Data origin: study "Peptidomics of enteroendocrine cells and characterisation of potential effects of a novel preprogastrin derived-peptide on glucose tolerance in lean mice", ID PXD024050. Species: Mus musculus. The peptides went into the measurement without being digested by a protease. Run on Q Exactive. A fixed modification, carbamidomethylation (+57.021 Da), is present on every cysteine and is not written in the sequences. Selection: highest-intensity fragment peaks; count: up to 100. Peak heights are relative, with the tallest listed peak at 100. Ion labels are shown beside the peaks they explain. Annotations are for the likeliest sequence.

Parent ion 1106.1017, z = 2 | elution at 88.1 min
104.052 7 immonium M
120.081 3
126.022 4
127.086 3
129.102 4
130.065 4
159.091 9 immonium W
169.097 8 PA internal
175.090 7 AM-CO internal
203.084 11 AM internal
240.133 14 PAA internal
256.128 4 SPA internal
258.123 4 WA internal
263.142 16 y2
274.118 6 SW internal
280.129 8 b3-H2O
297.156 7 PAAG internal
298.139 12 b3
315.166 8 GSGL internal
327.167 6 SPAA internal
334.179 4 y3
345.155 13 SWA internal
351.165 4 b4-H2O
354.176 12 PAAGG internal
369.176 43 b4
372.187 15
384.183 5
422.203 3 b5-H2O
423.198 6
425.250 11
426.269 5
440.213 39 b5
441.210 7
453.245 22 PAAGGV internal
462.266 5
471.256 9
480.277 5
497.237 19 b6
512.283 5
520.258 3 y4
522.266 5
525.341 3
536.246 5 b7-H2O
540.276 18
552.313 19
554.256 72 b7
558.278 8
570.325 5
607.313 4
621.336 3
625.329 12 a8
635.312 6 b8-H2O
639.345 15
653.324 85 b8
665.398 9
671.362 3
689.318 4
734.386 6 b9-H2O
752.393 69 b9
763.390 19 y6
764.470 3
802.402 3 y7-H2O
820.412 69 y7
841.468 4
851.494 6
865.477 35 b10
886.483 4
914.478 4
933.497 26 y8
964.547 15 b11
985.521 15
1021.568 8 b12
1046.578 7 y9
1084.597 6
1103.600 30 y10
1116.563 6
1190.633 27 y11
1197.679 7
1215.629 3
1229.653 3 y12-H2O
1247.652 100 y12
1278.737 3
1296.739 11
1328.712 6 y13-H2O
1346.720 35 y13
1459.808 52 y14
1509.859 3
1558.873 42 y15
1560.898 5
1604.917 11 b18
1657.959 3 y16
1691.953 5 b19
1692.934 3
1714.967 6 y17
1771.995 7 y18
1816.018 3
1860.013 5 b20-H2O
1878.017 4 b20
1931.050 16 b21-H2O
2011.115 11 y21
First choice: (+42.01)-ASPAAGGVVIVGSGLIGRSWAML
Match confidence: confident, 99%
Alternative assignments: none close
Mods: acetylation on the N-terminus
Formula: C99H163N27O28S
Precursor mass error: +0.3 ppm
Share of listed intensity explained: 80%
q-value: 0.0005
Protein: Lambda-crystallin homolog (Cryl1, Q99KP3)
Species: Mus musculus
Residues whose order the peaks leave open: A1-S2, M22-L23